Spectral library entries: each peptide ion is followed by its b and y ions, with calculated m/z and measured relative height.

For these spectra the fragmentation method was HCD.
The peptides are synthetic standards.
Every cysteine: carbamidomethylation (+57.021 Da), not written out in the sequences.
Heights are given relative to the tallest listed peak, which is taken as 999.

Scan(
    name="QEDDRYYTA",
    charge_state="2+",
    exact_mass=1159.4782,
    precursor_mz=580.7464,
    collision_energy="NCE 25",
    mzs=np.array([1071.438, 1032.427, 970.390, 903.384, 807.327, 788.357, 673.330, 644.263, 536.223, 485.699, 404.167, 354.166, 258.108, 191.103]),
    intensities=np.array([28, 139, 389, 597, 125, 125, 83, 42, 291, 166, 28, 69, 194, 999]),
    ion=["b8", "y8", "b7", "y7", "b6", "y6", "y5", "b5", "b8^2", "b7^2", "b6^2", "y3", "b2", "y2"]
)

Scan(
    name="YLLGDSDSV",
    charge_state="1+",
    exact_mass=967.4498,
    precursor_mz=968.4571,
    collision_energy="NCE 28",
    mzs=np.array([805.394, 764.346, 692.310, 649.319, 579.226, 562.287, 522.204, 447.260, 407.177, 390.239, 320.145, 277.155, 205.118]),
    intensities=np.array([100, 220, 869, 100, 270, 290, 70, 70, 70, 200, 60, 999, 140]),
    ion=["y8", "b7", "y7", "b6", "y6", "b5", "y5", "b4", "y4", "b3", "y3", "b2", "y2"]
)

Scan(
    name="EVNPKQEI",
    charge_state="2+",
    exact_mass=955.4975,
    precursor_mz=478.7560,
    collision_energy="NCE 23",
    mzs=np.array([825.410, 728.394, 614.351, 413.209, 364.701, 343.161, 229.118, 132.102]),
    intensities=np.array([290, 799, 999, 150, 240, 150, 410, 320]),
    ion=["b7", "y6", "y5", "b7^2", "y6^2", "b3", "b2", "y1"]
)

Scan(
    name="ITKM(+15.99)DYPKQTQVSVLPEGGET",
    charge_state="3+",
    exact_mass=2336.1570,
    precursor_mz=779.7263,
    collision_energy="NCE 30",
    mzs=np.array([1109.557, 1045.035, 993.507, 988.014, 874.966, 866.941, 818.424, 801.399, 768.890, 768.360, 725.374, 702.330, 675.840, 611.810, 605.296, 589.246, 492.194, 490.269, 363.151, 343.234, 249.108, 215.139, 120.066]),
    intensities=np.array([50, 70, 40, 60, 609, 120, 490, 60, 270, 380, 160, 210, 110, 30, 110, 999, 40, 30, 70, 50, 40, 60, 310]),
    ion=["b20^2", "b19^2", "b8", "b17^2", "b15^2", "y16^2", "b14^2", "y8", "b13^2", "b6", "b12^2", "y7", "b11^2", "b10^2", "b5", "y6", "y5", "b4", "y4", "b3", "y2", "b2", "y1"]
)

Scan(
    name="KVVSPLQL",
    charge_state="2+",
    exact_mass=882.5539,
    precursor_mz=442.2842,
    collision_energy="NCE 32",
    mzs=np.array([752.466, 624.408, 557.329, 511.324, 470.297, 414.271, 373.245, 327.239, 312.708, 260.160, 256.166, 228.171, 132.102]),
    intensities=np.array([160, 809, 30, 679, 70, 999, 10, 200, 20, 190, 120, 70, 529]),
    ion=["b7", "b6", "y5", "b5", "y4", "b4", "y3", "b3", "b6^2", "y2", "b5^2", "b2", "y1"]
)

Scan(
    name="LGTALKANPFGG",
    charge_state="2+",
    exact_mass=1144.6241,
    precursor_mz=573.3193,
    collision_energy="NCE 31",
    mzs=np.array([1032.547, 1013.578, 975.526, 874.478, 866.509, 803.441, 769.457, 690.357, 655.414, 584.377, 562.262, 507.293, 491.225, 456.282, 433.758, 385.232, 377.182, 343.198, 280.129, 272.160, 171.113, 133.061]),
    intensities=np.array([200, 40, 100, 220, 30, 340, 999, 250, 70, 20, 20, 20, 50, 90, 200, 130, 430, 150, 90, 190, 220, 160]),
    ion=["y11", "b10", "y10", "y9", "b9", "y8", "b8", "y7", "b7", "b6", "y6", "b10^2", "y5", "b5", "b9^2", "b8^2", "y4", "b4", "y3", "b3", "b2", "y2"]
)

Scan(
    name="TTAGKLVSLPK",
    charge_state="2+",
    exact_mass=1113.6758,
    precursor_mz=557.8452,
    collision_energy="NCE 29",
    mzs=np.array([1013.635, 912.588, 871.525, 841.551, 784.529, 758.441, 671.409, 656.434, 572.340, 543.350, 507.321, 459.256, 456.797, 444.282, 421.279, 392.768, 357.250, 331.161, 274.140, 244.166, 203.103, 147.113]),
    intensities=np.array([20, 420, 280, 280, 70, 80, 90, 260, 90, 140, 330, 60, 609, 110, 80, 20, 60, 40, 20, 999, 250, 80]),
    ion=["y10", "y9", "b9", "y8", "y7", "b8", "b7", "y6", "b6", "y5", "y10^2", "b5", "y9^2", "y4", "y8^2", "y7^2", "y3", "b4", "b3", "y2", "b2", "y1"]
)

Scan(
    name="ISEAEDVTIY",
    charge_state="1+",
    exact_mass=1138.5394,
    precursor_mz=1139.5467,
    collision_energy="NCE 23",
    mzs=np.array([958.473, 845.389, 810.388, 744.341, 739.351, 645.273, 610.308, 530.246, 495.281, 401.203, 396.213, 330.166]),
    intensities=np.array([753, 709, 29, 999, 29, 405, 14, 116, 14, 58, 14, 14]),
    ion=["b9", "b8", "y7", "b7", "y6", "b6", "y5", "b5", "y4", "b4", "y3", "b3"]
)

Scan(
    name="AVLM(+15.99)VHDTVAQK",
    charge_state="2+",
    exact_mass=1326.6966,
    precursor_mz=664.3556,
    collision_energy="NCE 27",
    mzs=np.array([1181.598, 1157.598, 1053.540, 1044.514, 982.503, 897.479, 883.434, 798.410, 782.387, 667.360, 661.352, 628.837, 591.303, 579.303, 546.325, 530.301, 527.273, 522.761, 491.755, 449.243, 445.277, 431.232, 399.709, 346.208, 284.197, 275.171, 171.113, 147.113]),
    intensities=np.array([97, 97, 166, 139, 139, 250, 69, 472, 83, 69, 194, 97, 14, 999, 125, 97, 28, 264, 14, 28, 42, 194, 28, 180, 153, 97, 180, 194]),
    ion=["b11", "y10", "b10", "y9", "b9", "y8", "b8", "y7", "b7", "b6", "y6", "y11^2", "b11^2", "y10^2", "y5", "b5", "b10^2", "y9^2", "b9^2", "y8^2", "y4", "b4", "y7^2", "y3", "b3", "y2", "b2", "y1"]
)